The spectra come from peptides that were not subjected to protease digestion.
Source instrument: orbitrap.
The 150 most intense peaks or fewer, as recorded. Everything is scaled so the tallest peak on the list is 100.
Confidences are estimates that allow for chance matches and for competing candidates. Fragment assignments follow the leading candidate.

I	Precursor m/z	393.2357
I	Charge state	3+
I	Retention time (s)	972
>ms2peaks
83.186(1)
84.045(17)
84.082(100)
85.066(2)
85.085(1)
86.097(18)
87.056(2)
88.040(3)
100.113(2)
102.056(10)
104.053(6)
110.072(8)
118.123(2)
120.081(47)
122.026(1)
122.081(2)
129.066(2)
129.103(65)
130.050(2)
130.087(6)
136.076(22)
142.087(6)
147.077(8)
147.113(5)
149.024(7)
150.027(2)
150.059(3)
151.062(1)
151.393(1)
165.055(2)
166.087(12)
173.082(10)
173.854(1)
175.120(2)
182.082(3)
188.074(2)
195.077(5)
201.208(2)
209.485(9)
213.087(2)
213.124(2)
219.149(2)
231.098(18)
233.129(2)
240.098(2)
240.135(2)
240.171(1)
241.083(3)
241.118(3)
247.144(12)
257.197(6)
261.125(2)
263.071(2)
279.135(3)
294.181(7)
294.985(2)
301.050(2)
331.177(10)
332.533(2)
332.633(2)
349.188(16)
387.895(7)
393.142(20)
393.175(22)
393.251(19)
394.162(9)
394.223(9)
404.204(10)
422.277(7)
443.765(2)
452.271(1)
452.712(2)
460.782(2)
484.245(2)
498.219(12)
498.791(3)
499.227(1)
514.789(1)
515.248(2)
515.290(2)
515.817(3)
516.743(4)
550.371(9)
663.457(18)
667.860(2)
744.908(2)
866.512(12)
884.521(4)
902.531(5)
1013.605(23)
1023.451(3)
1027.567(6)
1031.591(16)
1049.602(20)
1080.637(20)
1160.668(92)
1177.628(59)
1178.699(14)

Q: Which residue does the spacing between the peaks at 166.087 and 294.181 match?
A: Between the peaks lies a gap of 128.094, matching lysine (K), for which the residue mass is 128.095.

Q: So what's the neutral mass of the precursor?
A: The expression (m/z − 1.00728) × 3 evaluates to 1176.685 Da.

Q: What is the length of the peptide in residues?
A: Length: 9 residues.

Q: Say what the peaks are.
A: {"166.09": "y(1) +F", "294.18": "y(2) +K", "422.28": "y(3) +K", "550.37": "y(4) +K", "663.46": "y(5) +I", "460.78": "y(7)(2+) +QE", "1049.60": "y(8) +E", "515.25": "b(4)", "884.52": "b(7) +IKK", "452.27": "y(7)-NH3(2+)", "1031.59": "y(8)-H2O", "240.14": "b(2)-H2O", "241.12": "b(2)-NH3", "498.22": "b(4)-NH3", "866.51": "b(7)-H2O", "84.05": "E-H2O immonium", "84.08": "K-NH3 immonium", "86.10": "L/I immonium", "102.06": "E immonium", "120.08": "F immonium", "85.09": "K-NH3 immonium 13C", "499.23": "b(4)-NH3 13C"}

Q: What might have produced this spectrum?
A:
1. KEQEIKKKF - 99%

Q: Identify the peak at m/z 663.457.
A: It is y(5) at m/z 663.457: the last 5 residues (IKKKF), charge 1+.

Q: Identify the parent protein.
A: FYN-binding protein 1 (FYB1, O15117), residues 496 to 504.